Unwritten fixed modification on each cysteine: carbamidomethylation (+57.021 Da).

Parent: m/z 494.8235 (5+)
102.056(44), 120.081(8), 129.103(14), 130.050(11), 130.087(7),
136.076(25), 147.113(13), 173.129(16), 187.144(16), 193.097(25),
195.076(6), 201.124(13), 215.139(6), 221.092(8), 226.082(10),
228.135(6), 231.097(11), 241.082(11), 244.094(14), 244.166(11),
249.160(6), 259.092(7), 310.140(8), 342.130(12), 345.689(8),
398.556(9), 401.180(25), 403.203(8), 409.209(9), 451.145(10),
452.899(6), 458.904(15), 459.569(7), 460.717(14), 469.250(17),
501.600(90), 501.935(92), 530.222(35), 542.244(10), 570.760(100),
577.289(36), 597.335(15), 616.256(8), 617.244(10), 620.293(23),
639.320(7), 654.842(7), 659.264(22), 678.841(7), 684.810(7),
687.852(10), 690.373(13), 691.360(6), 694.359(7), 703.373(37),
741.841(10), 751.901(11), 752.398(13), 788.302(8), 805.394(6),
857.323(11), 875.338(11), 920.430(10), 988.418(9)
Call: REDEEESLNEVGYDDIGGCRK 99%
Theoretical neutral mass: 2469.0714 Da
Precursor mass error: +3.9 ppm
Cleavages seen: 15 of 20
Neutral mass: 2469.081 Da
Stretches of unproven order: R1-D3, G17-R20
Labelled peaks: y10++ at 570.760, imm(E) at 102.056, y5 at 577.289, b4 at 530.222, imm(Y) at 136.076, b3 at 401.180, y5+++ at 193.097, y11++ at 620.293, b5 at 659.264, int. SL-CO at 173.129, y8++ at 460.717, y1-H2O at 129.103, int. NE at 244.094, int. SL at 201.124, y6 at 690.373, y1 at 147.113, int. EE-H2O at 241.082, int. EE-CO at 231.097, b7 at 875.338, b7-H2O at 857.323, int. GYDD at 451.145, y13++ at 741.841, y9++ at 542.244, int. NE-H2O at 226.082, y8 at 920.430, b8 at 988.418, b6 at 788.302, y6++ at 345.689, int. GY at 221.092, y7++ at 403.203, b10++ at 616.256, int. EE at 259.092, y1-NH3 at 130.087, y12++ at 684.810, int. LN at 228.135, y7 at 805.394

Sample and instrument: Origin (species): Homo sapiens. Conditions of this sample: material: colorectal tissue, microdissected cells (FFPE); clinical group: adenoma. Proteins were subjected to digestion with trypsin. Spectra were acquired by HCD fragmentation.